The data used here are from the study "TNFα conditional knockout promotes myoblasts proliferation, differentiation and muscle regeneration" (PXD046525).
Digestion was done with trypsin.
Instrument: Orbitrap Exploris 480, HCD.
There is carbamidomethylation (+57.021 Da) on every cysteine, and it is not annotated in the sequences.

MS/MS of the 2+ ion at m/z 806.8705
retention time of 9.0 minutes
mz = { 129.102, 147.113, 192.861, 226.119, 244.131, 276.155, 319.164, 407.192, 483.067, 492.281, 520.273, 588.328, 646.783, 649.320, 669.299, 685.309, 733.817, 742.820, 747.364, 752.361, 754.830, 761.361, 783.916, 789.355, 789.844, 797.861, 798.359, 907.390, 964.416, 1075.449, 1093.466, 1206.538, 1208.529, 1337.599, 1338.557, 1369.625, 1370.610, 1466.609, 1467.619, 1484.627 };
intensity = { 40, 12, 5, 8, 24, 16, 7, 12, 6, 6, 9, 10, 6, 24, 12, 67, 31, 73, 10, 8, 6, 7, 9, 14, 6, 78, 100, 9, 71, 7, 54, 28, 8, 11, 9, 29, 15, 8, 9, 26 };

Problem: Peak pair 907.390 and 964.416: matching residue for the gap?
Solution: The step is 57.026; glycine (G) has residue mass 57.021 and matches it.

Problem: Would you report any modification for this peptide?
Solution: None.

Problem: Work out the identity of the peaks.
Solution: y1-H2O (129.102), y1 (147.113), b2-H2O (226.119), b2 (244.131), y2 (276.155), b3 (407.192), a4 (492.281), b4 (520.273), b5 (649.320), b11²⁺ (669.299), y11²⁺ (685.309), b12²⁺ (733.817), y12²⁺ (742.820), y6 (747.364), p-H2O²⁺ (797.861), p-NH3²⁺ (798.359), y7 (907.390), y8 (964.416), y9-H2O (1075.449), y9 (1093.466), y10 (1206.538), b10 (1208.529), b11 (1337.599), y11 (1369.625), b12 (1466.609), y12-NH3 (1467.619), y12 (1484.627)

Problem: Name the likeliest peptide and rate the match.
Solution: KDYLEGCGREEEK
ID confidence: firm, 99%
Other candidates: none close

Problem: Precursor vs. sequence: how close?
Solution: Taking 806.8672 as the calculated m/z, the error equals +4.1 ppm.